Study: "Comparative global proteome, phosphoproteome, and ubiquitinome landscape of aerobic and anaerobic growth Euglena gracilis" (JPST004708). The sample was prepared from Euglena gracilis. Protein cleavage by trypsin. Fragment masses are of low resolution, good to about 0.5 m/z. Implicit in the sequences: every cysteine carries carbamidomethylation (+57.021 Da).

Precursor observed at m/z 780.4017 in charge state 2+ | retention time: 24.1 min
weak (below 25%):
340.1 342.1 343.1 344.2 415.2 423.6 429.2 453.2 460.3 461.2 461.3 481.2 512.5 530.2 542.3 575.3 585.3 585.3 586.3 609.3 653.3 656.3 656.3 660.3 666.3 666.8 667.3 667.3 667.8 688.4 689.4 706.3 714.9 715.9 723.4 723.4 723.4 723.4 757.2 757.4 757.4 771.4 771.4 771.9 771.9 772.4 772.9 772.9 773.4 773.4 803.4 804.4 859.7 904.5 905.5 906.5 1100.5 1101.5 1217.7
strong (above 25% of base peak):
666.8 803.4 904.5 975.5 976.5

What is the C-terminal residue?
R, that is, arginine.

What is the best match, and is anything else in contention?
NIDK[+114.0429]ATDLDSVVR
Confidence: 99%
Also possible: -

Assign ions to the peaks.
460.3 y4, 575.3 y5, 688.4 y6, 803.4 y7, 904.5 y8, 975.5 y9, 1217.7 y10, 609.3 y10 2+, 666.8 y11 2+, 723.4 y12 2+, 343.1 b3, 585.3 b4, 656.3 b5, 757.4 b6, 1100.5 b9, 771.4 precursor-H2O 2+, 804.4 y7 isotope, 976.5 y9 isotope, 1101.5 b9 isotope

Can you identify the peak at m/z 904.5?
m/z: 904.5 | Ion: y8 | Description: the last 8 residues (TDLDSVVR), charge 1+

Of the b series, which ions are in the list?
b3, b4, b5, b6 and b9.

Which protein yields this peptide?
glutamate--tRNA ligase (A0A1L3A3A3), residues 450 to 462.

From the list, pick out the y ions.
y4, y5, y6, y7, y8, y9, y10, y11 and y12.